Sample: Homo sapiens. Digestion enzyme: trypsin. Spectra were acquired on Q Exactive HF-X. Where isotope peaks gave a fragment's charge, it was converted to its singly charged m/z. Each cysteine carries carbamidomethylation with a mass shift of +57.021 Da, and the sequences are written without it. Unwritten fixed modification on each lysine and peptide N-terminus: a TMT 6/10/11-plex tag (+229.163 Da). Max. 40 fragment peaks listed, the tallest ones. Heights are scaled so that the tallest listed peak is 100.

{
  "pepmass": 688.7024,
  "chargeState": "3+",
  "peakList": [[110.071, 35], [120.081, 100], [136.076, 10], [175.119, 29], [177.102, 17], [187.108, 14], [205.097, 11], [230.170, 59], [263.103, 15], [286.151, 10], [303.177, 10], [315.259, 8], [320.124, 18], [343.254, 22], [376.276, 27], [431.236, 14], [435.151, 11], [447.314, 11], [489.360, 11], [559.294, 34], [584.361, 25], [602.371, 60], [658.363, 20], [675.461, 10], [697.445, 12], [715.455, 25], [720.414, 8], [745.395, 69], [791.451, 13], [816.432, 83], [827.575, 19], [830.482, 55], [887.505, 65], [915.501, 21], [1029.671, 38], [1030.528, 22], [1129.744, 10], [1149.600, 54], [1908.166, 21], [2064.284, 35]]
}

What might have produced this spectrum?
1. IATSLDGFDVASVQQQR - very high

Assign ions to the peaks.
120.081 [immonium F] | 175.119 [y1] | 177.102 [int(GF-CO)] | 187.108 [int(SV)] | 205.097 [int(GF)] | 230.170 [whole tag] | 263.103 [int(FD)] | 286.151 [y2-NH3] | 303.177 [y2] | 315.259 [a1] | 320.124 [int(DGF)] | 343.254 [b1] | 431.236 [y3] | 435.151 [int(DGFD)] | 559.294 [y4] | 584.361 [b4-H2O] | 602.371 [b4] | 658.363 [y5] | 697.445 [b5-H2O] | 715.455 [b5] | 745.395 [y6] | 816.432 [y7] | 830.482 [b6] | 887.505 [b7] | 915.501 [y8] | 1030.528 [y9] | 1149.600 [b9]

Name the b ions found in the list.
b1, b4, b5, b6, b7 and b9.

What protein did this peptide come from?
Perilipin-3 (PLIN3, O60664), residues 214 to 230.

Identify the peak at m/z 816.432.
m/z 816.432 corresponds to y7, i.e. the last 7 residues (ASVQQQR), charge 1+.